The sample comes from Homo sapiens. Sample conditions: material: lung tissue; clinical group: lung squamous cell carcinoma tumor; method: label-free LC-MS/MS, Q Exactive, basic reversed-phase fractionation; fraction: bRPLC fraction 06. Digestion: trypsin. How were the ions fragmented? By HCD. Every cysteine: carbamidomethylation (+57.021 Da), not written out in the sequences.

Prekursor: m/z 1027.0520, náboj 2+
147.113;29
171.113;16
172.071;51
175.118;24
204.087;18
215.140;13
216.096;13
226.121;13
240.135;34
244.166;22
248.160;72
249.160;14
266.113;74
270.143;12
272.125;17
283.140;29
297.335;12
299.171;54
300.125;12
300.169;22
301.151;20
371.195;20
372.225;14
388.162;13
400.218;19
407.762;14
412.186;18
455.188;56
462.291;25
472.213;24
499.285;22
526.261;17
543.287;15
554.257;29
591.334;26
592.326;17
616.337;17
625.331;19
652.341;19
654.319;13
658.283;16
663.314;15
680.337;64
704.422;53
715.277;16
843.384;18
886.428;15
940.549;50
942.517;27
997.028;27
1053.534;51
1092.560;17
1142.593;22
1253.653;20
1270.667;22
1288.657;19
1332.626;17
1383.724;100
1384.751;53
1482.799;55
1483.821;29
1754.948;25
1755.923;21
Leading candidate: [Carbamyl]-QKGDVVLQSDHVIETLTK
Estimated confidence: very high, 99%
Close rivals: -
Modifications: carbamylation on the N-terminus
Formula: C88H149N25O31
Monoisotopic mass: 2052.0851 Da
Measured neutral mass: 2052.089 Da
Stretches of unproven order: G3-D4, S9-D10, H11-V12, T15-L16
Identified fragments:
147.113;29 <y1>
171.113;16 <?>
172.071;51 <b1>
175.118;24 <?>
204.087;18 <?>
215.140;13 <TL internal>
216.096;13 <QS internal>
226.121;13 <?>
240.135;34 <?>
244.166;22 <?>
248.160;72 <y2>
249.160;14 <?>
266.113;74 <?>
270.143;12 <?>
272.125;17 <GDV internal>
283.140;29 <b2-NH3>
297.335;12 <?>
299.171;54 <?>
300.125;12 <?>
300.169;22 <b2>
301.151;20 <KGD internal>
371.195;20 <?>
372.225;14 <?>
388.162;13 <?>
400.218;19 <KGDV internal>
407.762;14 <?>
412.186;18 <?>
455.188;56 <b4-NH3>
462.291;25 <y4>
472.213;24 <b4>
499.285;22 <?>
526.261;17 <?>
543.287;15 <?>
554.257;29 <b5-NH3>
591.334;26 <y5>
592.326;17 <?>
616.337;17 <?>
625.331;19 <?>
652.341;19 <b6-H2O>
654.319;13 <?>
658.283;16 <?>
663.314;15 <?>
680.337;64 <?>
704.422;53 <y6>
715.277;16 <?>
843.384;18 <?>
886.428;15 <?>
940.549;50 <y8>
942.517;27 <?>
997.028;27 <?>
1053.534;51 <?>
1092.560;17 <?>
1142.593;22 <y10>
1253.653;20 <y11-NH3>
1270.667;22 <y11>
1288.657;19 <?>
1332.626;17 <?>
1383.724;100 <y12>
1384.751;53 <?>
1482.799;55 <y13>
1483.821;29 <?>
1754.948;25 <?>
1755.923;21 <?>